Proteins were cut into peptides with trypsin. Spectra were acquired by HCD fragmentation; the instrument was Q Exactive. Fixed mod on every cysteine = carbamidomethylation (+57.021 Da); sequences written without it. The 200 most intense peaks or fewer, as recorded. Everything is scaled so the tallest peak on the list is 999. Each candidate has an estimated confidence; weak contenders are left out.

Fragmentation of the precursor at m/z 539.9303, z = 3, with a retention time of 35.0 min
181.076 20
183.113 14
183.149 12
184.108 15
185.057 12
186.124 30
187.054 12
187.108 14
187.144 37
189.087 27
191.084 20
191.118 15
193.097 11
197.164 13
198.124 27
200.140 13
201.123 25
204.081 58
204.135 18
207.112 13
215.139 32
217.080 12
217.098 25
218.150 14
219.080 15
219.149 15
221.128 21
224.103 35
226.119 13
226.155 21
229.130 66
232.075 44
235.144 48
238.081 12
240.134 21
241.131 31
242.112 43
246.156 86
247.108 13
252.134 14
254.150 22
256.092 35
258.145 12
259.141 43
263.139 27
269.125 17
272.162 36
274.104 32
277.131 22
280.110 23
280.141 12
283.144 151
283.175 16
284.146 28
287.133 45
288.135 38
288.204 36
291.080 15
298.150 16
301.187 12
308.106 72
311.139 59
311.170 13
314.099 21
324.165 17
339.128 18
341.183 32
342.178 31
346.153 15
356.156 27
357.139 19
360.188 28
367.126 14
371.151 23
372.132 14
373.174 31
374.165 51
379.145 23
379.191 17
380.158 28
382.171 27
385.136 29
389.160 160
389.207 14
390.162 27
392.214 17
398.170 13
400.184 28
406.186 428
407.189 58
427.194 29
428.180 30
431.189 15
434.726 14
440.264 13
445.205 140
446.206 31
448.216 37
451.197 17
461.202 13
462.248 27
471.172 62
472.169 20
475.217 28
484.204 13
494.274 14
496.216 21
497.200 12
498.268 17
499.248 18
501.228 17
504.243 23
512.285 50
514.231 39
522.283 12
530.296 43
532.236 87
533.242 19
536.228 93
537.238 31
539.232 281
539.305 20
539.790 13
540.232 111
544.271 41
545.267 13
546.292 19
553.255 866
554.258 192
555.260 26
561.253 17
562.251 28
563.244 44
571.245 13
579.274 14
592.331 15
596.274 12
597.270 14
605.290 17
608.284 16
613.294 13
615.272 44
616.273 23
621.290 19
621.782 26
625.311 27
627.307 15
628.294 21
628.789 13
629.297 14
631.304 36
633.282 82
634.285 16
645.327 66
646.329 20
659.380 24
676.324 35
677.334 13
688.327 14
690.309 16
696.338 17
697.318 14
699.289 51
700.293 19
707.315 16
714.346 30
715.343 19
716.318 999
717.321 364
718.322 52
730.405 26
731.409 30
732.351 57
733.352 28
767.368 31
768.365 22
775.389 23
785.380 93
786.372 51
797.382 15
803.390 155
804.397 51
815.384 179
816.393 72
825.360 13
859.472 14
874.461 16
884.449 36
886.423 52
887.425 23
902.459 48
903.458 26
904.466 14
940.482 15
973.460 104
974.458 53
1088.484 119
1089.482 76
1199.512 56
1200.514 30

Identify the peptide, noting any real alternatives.
SLISEDSAVYFCAR, probability 0.90

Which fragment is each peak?
m/z 246.156: y2
m/z 406.186: y3
m/z 553.255: y4
m/z 277.131: y4²⁺
m/z 716.318: y5
m/z 815.384: y6
m/z 886.423: y7
m/z 973.460: y8
m/z 1088.484: y9
m/z 201.123: b2
m/z 229.130: y2-NH3
m/z 389.160: y3-NH3
m/z 536.228: y4-NH3
m/z 699.289: y5-NH3
m/z 1199.512: y10-H2O
m/z 183.113: b2-H2O
m/z 189.087: internal SE-CO
m/z 204.081: internal CA-CO
m/z 217.080: internal SE
m/z 232.075: internal CA
m/z 235.144: internal VY-CO
m/z 240.134: internal SAV-H2O
m/z 256.092: internal DSA-H2O
m/z 258.145: internal SAV
m/z 263.139: internal VY
m/z 274.104: internal DSA
m/z 280.110: internal FC-CO
m/z 283.144: internal YF-CO
m/z 308.106: internal FC
m/z 311.139: internal YF
m/z 373.174: internal DSAV
m/z 379.145: internal FCA
m/z 471.172: internal YFC
m/z 284.146: internal YF-CO M+1
m/z 390.162: y3-NH3 M+1
m/z 407.189: y3 M+1
m/z 554.258: y4 M+1
m/z 555.260: y4 M+2
m/z 700.293: y5-NH3 M+1
m/z 717.321: y5 M+1
m/z 718.322: y5 M+2
m/z 816.393: y6 M+1
m/z 887.425: y7 M+1
m/z 974.458: y8 M+1
m/z 1089.482: y9 M+1
m/z 1200.514: y10-H2O M+1